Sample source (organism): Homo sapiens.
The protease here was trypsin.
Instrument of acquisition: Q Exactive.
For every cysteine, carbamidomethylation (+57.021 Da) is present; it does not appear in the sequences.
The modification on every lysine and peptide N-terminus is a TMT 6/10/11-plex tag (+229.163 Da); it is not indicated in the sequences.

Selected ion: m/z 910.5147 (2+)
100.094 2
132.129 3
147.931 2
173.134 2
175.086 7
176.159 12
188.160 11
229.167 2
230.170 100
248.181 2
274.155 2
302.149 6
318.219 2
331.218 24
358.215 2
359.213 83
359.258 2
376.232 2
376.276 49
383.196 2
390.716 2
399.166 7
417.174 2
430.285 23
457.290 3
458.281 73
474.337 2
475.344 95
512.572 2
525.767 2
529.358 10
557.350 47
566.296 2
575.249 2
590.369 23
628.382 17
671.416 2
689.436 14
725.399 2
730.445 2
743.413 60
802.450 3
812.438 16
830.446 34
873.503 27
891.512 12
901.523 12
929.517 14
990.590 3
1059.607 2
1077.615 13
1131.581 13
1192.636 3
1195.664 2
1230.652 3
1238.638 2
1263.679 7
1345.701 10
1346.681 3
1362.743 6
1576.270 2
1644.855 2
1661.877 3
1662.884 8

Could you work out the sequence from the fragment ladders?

In neutral form, the 2+ precursor at m/z 910.5147 has a mass of 1819.015 Da.

y series | from C-terminus | start H2O + H+ (19.018):
y1 376.276: +357.258 = K(+229.16)
y2 475.344: +99.068 = V
y3 590.369: +115.025 = D
y4 689.436: +99.067 = V
y? 891.512: +202.076 = a gap (could be A + M, or D + S, or T + T, in either order)
y? 990.590: +99.078 = V
y? 1077.615: +87.025 = S
y? 1192.636: +115.021 = D
y? 1263.679: +71.043 = A
y? 1362.743: +99.064 = V
Step from the last y ion to MH+: 457.28 = a gap (could be D + L/I, or E + V, after taking off the terminal +229.16, in either order)

Stepping through the b ions from the N-terminus, beginning from a proton (1.007):
b1 359.213: +358.206 = E with the terminal +229.16
b2 458.281: +99.068 = V
b3 557.350: +99.069 = V
b4 628.382: +71.032 = A
b5 743.413: +115.031 = D
b6 830.446: +87.033 = S
b7 929.517: +99.071 = V
b? 1131.581: +202.064 = a gap (could be A + M, or D + S, in either order)
b? 1230.652: +99.071 = V
Step from the last b ion to MH+ less water: 571.36 = a stretch that the mass alone does not identify

Combined: EVVADSV<202.064>VDVK. These steps give only the mass of each gap.

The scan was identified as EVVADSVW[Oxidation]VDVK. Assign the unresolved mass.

- W[Oxidation]: calculated 202.074, observed 202.064
Its calculated mass is 1819.013 Da, and the precursor gives 1819.015.

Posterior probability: 90%
Fragment matches:
y1 376.276
y2 475.344
y3 590.369
y4 689.436
y5 891.512
y6 990.590
y7 1077.615
y8 1192.636
y9 1263.679
y10 1362.743
b1 359.213
b2 458.281
b3 557.350
b4 628.382
b5 743.413
b6 830.446
b7 929.517
b8 1131.581
b9 1230.652
y5-18 873.503
y7-18 1059.607
b5-18 725.399
b6-18 812.438
a1 331.218
a2 430.285
a3 529.358
a6 802.450
a7 901.523
internal VW[Oxidation]-28 274.155
internal VW[Oxidation] 302.149
internal W[Oxidation]VD 417.174
whole tag 230.170